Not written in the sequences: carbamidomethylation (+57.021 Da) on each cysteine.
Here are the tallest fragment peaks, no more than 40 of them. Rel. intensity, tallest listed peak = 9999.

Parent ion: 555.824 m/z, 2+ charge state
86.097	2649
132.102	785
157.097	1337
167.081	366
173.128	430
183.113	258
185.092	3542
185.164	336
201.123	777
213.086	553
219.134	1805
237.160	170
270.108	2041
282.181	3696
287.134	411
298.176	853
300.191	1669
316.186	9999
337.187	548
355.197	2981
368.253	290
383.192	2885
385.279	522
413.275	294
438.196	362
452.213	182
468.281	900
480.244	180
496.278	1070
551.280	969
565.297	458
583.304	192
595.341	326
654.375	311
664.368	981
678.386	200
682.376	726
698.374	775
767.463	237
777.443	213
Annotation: y1 at 132.102 | y2 at 219.134 | y3 at 316.186 | y7 at 698.374 | b2 at 201.123 | b3 at 300.191 | b4 at 413.275 | b7 at 682.376 | y3-H2O at 298.176 | y5-H2O at 468.281 | y6-H2O at 583.304 | b2-H2O at 183.113 | b3-H2O at 282.181 | b7-H2O at 664.368 | b8-H2O at 777.443 | a2 at 173.128 | a4 at 385.279 | internal PS-CO at 157.097 | internal PS-H2O at 167.081 | internal PS at 185.092 | internal PD at 213.086 | internal PDG at 270.108 | internal GIPS at 355.197 | internal LPDG at 383.192 | internal PDGIP at 480.244 | imm. L/I at 86.097
Peptide call: LSVLPDGIPSL [near certain, 99%]
Modifications: none; Chemical formula: C51H87N11O16; Theoretical neutral mass: 1109.6332 Da; Explained intensity: 88%; Bonds covered: 7 of 10; Neutral mass: 1109.633 Da; Order taken from the database: L1-S2, P5-G7

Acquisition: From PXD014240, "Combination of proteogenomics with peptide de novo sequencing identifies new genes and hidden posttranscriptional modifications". Organism of origin: Sordaria macrospora. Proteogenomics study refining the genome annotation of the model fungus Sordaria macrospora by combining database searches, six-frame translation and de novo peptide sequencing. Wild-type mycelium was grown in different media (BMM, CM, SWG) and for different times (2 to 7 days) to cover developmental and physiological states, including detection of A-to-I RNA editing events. Sample details: strain: R19027 (wild type); genotype: wild type; genome: PRJNA391581; material: mycelium; time: 7 days; medium: BMM liquid medium; method: trypsin digestion, pH 8. Proteins were cut into peptides with trypsin.